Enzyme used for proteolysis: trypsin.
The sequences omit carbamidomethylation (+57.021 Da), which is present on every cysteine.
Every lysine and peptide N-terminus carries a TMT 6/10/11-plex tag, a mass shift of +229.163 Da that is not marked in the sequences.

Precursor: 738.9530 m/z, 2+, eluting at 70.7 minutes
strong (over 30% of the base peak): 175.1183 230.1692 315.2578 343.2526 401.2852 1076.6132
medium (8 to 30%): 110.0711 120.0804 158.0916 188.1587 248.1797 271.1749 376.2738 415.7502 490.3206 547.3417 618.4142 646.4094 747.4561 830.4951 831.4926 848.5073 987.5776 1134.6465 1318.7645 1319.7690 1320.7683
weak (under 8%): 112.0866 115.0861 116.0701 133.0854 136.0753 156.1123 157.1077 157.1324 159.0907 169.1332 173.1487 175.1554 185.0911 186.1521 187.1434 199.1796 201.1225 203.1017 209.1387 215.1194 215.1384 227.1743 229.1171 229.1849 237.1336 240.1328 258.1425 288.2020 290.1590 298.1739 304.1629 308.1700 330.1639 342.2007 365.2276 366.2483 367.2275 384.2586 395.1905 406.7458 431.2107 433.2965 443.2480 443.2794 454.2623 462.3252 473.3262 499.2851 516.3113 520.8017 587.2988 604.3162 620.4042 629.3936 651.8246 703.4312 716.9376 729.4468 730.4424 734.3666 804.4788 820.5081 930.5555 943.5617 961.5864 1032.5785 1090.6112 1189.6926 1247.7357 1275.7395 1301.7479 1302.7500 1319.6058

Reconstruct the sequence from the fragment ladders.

Converting the precursor at m/z 738.9530 (2+) to neutral mass gives 1475.891 Da.

y ions: C-terminus first, starting mass water plus a proton (19.018):
y1 175.1183: +156.1005 = R
y2 288.2020: +113.0837 = L/I
y3 401.2852: +113.0832 = L/I
y4 516.3113: +115.0261 = D
y5 629.3936: +113.0823 = L/I
y6 730.4424: +101.0488 = T
y7 831.4926: +101.0502 = T
y8 930.5555: +99.0629 = V
y9 987.5776: +57.0221 = G
y10 1134.6465: +147.0689 = F
From the final y ion to the full peptide (MH+): 342.25 = L/I with the terminal +229.16

The b series goes from the N-terminus, and its starting value is a proton (1.007):
b1 343.2526: +342.2453 = L/I with the terminal +229.16
b2 490.3206: +147.0680 = F
b3 547.3417: +57.0211 = G
b4 646.4094: +99.0677 = V
b5 747.4561: +101.0467 = T
b6 848.5073: +101.0512 = T
b7 961.5864: +113.0791 = L/I
b8 1076.6132: +115.0268 = D
b9 1189.6926: +113.0794 = L/I
Gap between the last b ion and the whole peptide (MH+, less water): 269.20 = a gap that could be L/I + R

Answer: the peptide is LFGVTTLDIIR, with calculated mass 1475.891 Da. Telling L from I takes more than these masses.

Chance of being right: 99%
Assigned peaks: {"175.1183": "y(1)", "288.2020": "y(2)", "401.2852": "y(3)", "516.3113": "y(4)", "629.3936": "y(5)", "730.4424": "y(6)", "831.4926": "y(7)", "930.5555": "y(8)", "987.5776": "y(9)", "1134.6465": "y(10)", "343.2526": "b(1)", "490.3206": "b(2)", "547.3417": "b(3)", "646.4094": "b(4)", "747.4561": "b(5)", "848.5073": "b(6)", "961.5864": "b(7)", "1076.6132": "b(8)", "1189.6926": "b(9)", "157.1077": "y(1)-18", "158.0916": "y(1)-17", "271.1749": "y(2)-17", "384.2586": "y(3)-17", "499.2851": "y(4)-17", "729.4468": "b(5)-18", "830.4951": "b(6)-18", "315.2578": "a(1)", "462.3252": "a(2)", "618.4142": "a(4)", "820.5081": "a(6)", "185.0911": "int. TT-18", "187.1434": "int. TL-28", "199.1796": "int. II-28", "201.1225": "int. VT", "203.1017": "int. TT", "215.1384": "int. TL", "227.1743": "int. II", "229.1171": "int. LD", "240.1328": "int. GVT-18", "258.1425": "int. GVT", "304.1629": "int. FGV", "330.1639": "int. TLD", "342.2007": "int. LDI", "431.2107": "int. TTLD", "443.2480": "int. TLDI", "112.0866": "imm(R-17)", "120.0804": "imm(F)", "230.1692": "intact tag"}